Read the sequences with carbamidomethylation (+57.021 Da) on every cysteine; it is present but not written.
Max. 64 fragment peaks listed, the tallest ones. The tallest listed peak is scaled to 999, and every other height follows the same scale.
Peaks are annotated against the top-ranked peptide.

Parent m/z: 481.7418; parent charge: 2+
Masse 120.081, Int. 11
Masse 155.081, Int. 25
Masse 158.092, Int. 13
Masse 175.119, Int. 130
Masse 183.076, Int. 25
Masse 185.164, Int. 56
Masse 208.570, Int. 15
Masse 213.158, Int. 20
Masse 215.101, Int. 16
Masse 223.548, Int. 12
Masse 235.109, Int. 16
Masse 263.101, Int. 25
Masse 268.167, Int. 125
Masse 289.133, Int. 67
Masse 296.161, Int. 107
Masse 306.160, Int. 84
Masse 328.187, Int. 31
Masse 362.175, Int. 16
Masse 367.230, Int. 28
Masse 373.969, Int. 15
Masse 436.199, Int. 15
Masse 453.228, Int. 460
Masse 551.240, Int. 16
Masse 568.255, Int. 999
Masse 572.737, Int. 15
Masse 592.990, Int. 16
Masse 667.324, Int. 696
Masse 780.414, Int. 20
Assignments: y1+ = 175.119, y2+ = 306.160, y3+ = 453.228, y4+ = 568.255, y5+ = 667.324, y6+ = 780.414, b2+ = 183.076, b3+ = 296.161, y1-NH3+ = 158.092, y2-NH3+ = 289.133, y3-NH3+ = 436.199, a2+ = 155.081, a3+ = 268.167, int. IV-CO = 185.164, int. IV = 213.158, int. VD = 215.101, int. DF-CO = 235.109, int. DF = 263.101, int. IVD = 328.187, immonium F = 120.081
Sequence: [Gln->pyro-Glu]-QAIVDFMR (high)
PTMs: cyclisation to pyroglutamate on the N-terminus
Monoisotopic mass: 961.4691 Da
Bond coverage: 6 of 7
Protein match: Protein disulfide-isomerase A5 (LOC113493919, A0A7E5VHF2)
Taxon: Trichoplusia ni
Measured neutral mass: 961.469 Da
Order not fixed by the main ion series: Q1-A2

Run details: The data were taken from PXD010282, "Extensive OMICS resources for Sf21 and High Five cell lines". Organisms in this study: Spodoptera frugiperda and Trichoplusia ni. Experimental condition: strain: High Five; material: cells; extract: tryptic peptides, high pH reversed-phase prefractionated; method: MaxQuant Andromeda peak list, HCD FTMS. Protein cleavage by trypsin. Fragments with a clear isotope pattern were recalculated as singly charged ions.